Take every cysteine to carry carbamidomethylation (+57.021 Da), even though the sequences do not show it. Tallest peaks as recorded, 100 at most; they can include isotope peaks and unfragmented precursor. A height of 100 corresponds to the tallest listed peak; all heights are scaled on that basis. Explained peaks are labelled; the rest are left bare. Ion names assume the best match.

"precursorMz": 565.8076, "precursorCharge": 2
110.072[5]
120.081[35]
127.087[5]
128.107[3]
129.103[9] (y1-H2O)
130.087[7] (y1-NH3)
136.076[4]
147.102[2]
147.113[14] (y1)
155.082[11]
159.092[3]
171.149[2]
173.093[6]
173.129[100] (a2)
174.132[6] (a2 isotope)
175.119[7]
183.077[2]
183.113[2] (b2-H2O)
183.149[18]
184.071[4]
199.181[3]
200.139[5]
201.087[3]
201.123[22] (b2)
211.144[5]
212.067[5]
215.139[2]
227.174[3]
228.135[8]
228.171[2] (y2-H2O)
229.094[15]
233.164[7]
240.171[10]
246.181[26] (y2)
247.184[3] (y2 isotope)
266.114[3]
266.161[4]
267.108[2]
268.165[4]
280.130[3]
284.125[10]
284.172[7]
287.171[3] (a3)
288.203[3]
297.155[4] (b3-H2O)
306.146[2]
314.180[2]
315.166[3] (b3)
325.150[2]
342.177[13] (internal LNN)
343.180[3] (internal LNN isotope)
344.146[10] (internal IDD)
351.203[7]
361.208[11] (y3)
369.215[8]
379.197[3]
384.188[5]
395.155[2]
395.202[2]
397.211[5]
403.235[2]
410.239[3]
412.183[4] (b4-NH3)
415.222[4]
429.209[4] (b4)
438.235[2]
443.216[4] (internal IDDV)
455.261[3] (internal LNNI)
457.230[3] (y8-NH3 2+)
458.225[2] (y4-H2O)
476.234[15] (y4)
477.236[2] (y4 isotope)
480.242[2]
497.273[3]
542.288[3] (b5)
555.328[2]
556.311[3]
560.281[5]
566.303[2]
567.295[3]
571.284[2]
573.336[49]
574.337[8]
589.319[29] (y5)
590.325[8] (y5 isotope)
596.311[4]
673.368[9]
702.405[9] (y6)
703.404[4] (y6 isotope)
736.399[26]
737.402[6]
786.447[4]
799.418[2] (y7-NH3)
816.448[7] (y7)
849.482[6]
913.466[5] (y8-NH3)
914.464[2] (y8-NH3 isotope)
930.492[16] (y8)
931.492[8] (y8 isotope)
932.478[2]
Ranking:
  SLNNIIDDVK [very high, 99%]
Mods: none
Theoretical neutral mass: 1129.5979 Da
Explained intensity: 48%
From protein: Dynein gamma chain, flagellar outer arm (ODA2, Q39575)
Residues: 458-467
Precursor neutral mass: 1129.601 Da

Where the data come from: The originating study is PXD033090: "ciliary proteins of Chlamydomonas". This sample is of Chlamydomonas reinhardtii origin. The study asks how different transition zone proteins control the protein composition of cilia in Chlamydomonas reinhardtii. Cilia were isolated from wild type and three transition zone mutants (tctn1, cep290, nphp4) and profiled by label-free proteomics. Enzyme: trypsin. MS2 spectra: HCD, acquired on Q Exactive HF.